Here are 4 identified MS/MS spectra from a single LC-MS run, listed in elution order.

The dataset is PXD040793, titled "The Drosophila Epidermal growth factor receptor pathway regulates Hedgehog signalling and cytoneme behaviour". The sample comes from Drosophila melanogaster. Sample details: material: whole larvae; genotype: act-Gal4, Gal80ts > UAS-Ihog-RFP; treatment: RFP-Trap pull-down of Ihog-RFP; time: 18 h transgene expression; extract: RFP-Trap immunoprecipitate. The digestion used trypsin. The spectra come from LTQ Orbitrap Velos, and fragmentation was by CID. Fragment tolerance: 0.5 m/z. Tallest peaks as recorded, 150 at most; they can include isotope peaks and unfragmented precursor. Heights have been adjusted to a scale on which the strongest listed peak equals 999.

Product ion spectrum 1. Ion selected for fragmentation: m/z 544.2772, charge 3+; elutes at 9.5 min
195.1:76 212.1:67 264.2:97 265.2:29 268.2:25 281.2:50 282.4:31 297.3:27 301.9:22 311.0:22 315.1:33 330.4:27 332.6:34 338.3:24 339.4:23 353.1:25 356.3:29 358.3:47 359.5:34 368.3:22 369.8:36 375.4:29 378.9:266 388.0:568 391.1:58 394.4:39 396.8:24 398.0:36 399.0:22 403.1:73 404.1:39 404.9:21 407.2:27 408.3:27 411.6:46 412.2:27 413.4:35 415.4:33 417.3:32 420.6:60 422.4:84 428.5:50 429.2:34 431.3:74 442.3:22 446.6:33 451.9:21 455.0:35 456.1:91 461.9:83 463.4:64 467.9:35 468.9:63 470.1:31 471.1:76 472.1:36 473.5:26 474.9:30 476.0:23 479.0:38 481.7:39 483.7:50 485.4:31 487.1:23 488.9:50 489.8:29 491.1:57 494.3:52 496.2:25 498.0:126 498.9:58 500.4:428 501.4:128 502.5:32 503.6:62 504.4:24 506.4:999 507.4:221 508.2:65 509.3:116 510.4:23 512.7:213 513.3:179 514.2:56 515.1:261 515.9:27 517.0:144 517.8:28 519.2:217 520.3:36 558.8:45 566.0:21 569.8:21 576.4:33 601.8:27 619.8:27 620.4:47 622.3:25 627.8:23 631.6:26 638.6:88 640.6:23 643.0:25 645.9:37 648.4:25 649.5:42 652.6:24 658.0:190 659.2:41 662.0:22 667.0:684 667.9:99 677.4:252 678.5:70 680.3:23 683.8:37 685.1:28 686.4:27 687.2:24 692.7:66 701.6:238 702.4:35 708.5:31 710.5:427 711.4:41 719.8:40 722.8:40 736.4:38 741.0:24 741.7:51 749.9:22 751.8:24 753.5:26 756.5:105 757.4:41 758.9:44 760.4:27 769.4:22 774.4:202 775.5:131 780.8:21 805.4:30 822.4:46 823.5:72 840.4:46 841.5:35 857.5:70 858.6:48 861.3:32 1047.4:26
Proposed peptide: NPSGTKANSPGTGSTVR
Probability: 99%
Peak annotations: b(11)²⁺ or y(16)³⁺ = 506.4 | y(14)²⁺ = 667.0 | y(8)²⁺ = 388.0 | y(16)-H2O³⁺ = 500.4 | y(15)²⁺ = 710.5 | y(8)-H2O²⁺ = 378.9 | y(7) = 677.4 | y(5) = 519.2 | y(8) = 774.4 | y(14)-H2O²⁺ = 658.0 | y(8) 13C = 775.5 | y(13)²⁺ = 638.6 | y(9)-H2O²⁺ = 422.4 | y(7) 13C = 678.5 | b(2) = 212.1 | y(5) 13C = 520.3

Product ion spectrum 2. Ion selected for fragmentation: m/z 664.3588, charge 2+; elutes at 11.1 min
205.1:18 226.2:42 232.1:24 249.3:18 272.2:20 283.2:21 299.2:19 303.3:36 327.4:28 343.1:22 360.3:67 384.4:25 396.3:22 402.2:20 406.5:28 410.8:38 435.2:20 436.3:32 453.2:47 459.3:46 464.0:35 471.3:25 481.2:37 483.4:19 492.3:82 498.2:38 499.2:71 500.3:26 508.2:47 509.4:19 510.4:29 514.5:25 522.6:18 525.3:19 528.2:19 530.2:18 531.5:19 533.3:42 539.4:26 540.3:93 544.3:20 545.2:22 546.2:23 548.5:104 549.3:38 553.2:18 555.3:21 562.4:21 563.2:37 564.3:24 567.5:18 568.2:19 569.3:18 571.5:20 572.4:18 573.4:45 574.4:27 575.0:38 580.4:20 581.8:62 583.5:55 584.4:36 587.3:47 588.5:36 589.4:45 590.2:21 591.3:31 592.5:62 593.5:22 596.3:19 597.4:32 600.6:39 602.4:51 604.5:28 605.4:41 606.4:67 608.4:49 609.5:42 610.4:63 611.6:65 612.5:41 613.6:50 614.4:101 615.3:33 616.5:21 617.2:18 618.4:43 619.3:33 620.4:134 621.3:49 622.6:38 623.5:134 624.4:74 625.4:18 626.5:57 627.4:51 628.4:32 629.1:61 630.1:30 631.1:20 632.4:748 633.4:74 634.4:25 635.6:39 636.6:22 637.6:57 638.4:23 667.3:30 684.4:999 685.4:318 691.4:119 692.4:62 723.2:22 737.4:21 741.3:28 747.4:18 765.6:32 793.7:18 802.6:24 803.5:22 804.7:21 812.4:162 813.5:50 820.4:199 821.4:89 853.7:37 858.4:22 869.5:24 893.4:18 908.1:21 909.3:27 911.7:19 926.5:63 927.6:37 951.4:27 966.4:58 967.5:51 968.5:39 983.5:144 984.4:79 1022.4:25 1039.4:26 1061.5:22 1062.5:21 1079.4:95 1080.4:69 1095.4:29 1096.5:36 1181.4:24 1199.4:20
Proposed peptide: SGSLGNKPQVANR
Probability: 99%
Peak annotations: y(6) = 684.4 | y(6) 13C = 685.4 | y(7) = 812.4 | y(9) = 983.5 | y(9)²⁺ = 492.3 | y(9) 13C = 984.4 | b(6)-NH3 = 499.2 | y(8) = 926.5 | y(7) 13C = 813.5 | y(5) = 587.3 | y(4) = 459.3 | b(6)-H2O = 498.2 | y(8) 13C = 927.6 | y(10) = 1096.5 | y(6)-NH3 = 667.3 | b(8) = 741.3 | b(10)-NH3 = 951.4 | b(6)-NH3 13C = 500.3 | b(3) = 232.1

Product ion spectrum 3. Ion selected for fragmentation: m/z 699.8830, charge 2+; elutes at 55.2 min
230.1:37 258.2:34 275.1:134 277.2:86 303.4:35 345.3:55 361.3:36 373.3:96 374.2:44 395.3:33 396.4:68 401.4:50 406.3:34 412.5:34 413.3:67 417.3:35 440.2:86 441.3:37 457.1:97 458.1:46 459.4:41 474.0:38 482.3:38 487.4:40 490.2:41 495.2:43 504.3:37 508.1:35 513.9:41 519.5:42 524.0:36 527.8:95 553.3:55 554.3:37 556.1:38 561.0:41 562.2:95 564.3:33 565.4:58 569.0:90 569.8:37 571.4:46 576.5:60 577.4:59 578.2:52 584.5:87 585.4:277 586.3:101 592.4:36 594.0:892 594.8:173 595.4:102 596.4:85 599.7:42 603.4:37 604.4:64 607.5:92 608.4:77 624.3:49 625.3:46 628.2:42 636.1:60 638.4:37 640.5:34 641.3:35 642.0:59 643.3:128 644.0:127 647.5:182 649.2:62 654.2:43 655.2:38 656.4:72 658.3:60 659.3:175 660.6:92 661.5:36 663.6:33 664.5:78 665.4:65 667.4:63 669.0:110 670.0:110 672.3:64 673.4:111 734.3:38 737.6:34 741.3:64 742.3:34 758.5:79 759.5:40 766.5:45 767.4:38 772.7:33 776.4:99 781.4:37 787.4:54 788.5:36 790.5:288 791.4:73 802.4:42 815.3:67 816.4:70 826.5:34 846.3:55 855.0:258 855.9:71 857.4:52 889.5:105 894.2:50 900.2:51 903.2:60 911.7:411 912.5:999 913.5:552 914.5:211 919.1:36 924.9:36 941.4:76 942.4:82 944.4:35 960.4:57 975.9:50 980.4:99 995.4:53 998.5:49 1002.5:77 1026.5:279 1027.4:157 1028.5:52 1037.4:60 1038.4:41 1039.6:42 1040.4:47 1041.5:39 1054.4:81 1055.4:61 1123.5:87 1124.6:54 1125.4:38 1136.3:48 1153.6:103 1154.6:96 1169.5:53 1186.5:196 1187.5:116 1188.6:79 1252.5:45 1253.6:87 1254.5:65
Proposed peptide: LVC[+57.0215]NPGYHIVVK
Probability: 99%
Peak annotations: y(8) = 912.5 | y(10)²⁺ = 594.0 | y(8) 13C = 913.5 | y(9) = 1026.5 | y(10) = 1186.5 | y(9) 13C = 1027.4 | y(11)²⁺ = 643.3 | y(10) 13C = 1187.5 | b(10) = 1153.6 | y(5) = 595.4 | y(8)²⁺ = 457.1 | b(3) = 373.3 | b(9)²⁺ = 527.8 | y(4)-H2O = 440.2 | b(9) = 1054.4 | y(6) = 758.5 | b(8) = 941.4 | b(9) 13C = 1055.4 | b(9)-NH3 = 1037.4 | b(11) = 1252.5 | b(9)-NH3 13C = 1038.4 | y(6) 13C = 759.5 | b(6) = 641.3

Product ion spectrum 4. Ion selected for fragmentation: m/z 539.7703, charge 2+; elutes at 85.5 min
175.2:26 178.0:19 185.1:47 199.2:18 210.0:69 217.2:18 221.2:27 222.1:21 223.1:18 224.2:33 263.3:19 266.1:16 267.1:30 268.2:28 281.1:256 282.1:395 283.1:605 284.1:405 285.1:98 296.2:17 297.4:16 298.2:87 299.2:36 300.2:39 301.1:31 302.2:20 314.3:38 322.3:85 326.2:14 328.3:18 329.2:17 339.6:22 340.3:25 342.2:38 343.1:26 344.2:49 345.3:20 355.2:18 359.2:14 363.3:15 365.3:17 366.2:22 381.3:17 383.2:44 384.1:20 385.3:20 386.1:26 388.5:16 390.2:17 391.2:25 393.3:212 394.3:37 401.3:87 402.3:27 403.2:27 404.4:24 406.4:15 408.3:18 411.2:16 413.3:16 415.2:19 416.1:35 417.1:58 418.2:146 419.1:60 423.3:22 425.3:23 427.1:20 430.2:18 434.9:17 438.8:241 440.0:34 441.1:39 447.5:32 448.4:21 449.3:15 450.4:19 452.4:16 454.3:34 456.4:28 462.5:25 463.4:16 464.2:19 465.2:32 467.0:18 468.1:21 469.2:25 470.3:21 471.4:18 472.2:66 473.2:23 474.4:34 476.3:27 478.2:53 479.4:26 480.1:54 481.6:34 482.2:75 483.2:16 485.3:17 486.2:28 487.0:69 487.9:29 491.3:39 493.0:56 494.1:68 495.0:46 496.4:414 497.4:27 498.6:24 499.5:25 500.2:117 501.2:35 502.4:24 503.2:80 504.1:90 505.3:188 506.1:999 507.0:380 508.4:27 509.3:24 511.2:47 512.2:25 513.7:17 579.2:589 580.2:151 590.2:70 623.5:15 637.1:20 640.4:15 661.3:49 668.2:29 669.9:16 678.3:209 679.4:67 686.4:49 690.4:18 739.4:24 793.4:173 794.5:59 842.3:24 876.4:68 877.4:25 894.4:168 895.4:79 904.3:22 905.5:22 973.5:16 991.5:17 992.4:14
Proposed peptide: SPTDVWAFR
Probability: 99%
Peak annotations: y(4) = 579.2 | y(8)²⁺ = 496.4 | y(7)-H2O²⁺ = 438.8 | y(3) = 393.3 | y(5) = 678.3 | y(6) = 793.4 | y(7) = 894.4 | y(4) 13C = 580.2 | b(5) = 500.2 | b(4) = 401.3 | y(2) = 322.3 | y(7) 13C = 895.4 | b(5)-H2O = 482.2 | y(5) 13C = 679.4 | y(6) 13C = 794.5 | b(6) = 686.4 | y(5)-NH3 = 661.3 | b(2) = 185.1 | y(3) 13C = 394.3 | b(5) 13C = 501.2 | b(4) 13C = 402.3 | y(1) = 175.2 | b(7)-H2O = 739.4 | b(8) = 904.3 | b(5)-H2O 13C = 483.2